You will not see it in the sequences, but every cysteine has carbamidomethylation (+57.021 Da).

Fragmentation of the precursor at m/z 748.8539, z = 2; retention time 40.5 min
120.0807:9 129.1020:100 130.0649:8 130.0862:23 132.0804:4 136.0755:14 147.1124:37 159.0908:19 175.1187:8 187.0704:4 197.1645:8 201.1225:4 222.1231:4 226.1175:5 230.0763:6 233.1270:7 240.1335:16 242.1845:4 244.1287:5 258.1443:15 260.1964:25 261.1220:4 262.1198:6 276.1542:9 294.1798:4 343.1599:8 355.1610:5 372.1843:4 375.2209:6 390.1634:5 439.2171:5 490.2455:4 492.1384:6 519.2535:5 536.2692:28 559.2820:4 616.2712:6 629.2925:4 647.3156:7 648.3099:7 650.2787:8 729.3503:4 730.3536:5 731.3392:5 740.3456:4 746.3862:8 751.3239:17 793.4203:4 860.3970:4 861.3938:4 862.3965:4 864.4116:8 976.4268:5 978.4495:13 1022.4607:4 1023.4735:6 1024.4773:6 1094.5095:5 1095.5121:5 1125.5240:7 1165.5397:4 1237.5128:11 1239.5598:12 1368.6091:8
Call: KENFNITCDDLK
Certainty: 99%
Molecular formula: C63H101N17O23S
Calculated monoisotopic mass: 1495.6977 Da
Error: -3.0 ppm
Share of listed intensity explained: 61%
From protein: RNA helicase (Ddx43, D3Z6P9)
Protein positions: 216-227
Protein's organism: Mus musculus
Observed mass: 1495.693 Da
Order not fixed by the main ion series: none
Assignments: 120.0807 [immonium F]; 129.1020 [y1-H2O]; 130.0862 [y1-NH3]; 147.1124 [y1]; 240.1335 [b2-H2O]; 242.1845 [y2-H2O]; 258.1443 [b2]; 260.1964 [y2]; 262.1198 [NF internal]; 355.1610 [b3-NH3]; 372.1843 [b3]; 375.2209 [y3]; 490.2455 [y4]; 492.1384 [TCDD internal]; 519.2535 [b4]; 616.2712 [b5-NH3]; 650.2787 [y5]; 729.3503 [b6-NH3]; 740.3456 [precursor-NH3^2+]; 746.3862 [b6]; 751.3239 [y6]; 864.4116 [y7]; 978.4495 [y8]; 1125.5240 [y9]; 1237.5128 [b10]; 1239.5598 [y10]; 1368.6091 [y11]

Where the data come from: The sample was obtained from Mus musculus. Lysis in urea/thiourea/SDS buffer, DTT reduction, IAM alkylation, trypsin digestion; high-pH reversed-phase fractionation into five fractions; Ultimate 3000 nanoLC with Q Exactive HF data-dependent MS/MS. Conditions of this sample: material: male germ cells; time: round spermatids; fraction: fraction 1. Proteins were cut into peptides with trypsin. Setup: Q Exactive HF, HCD.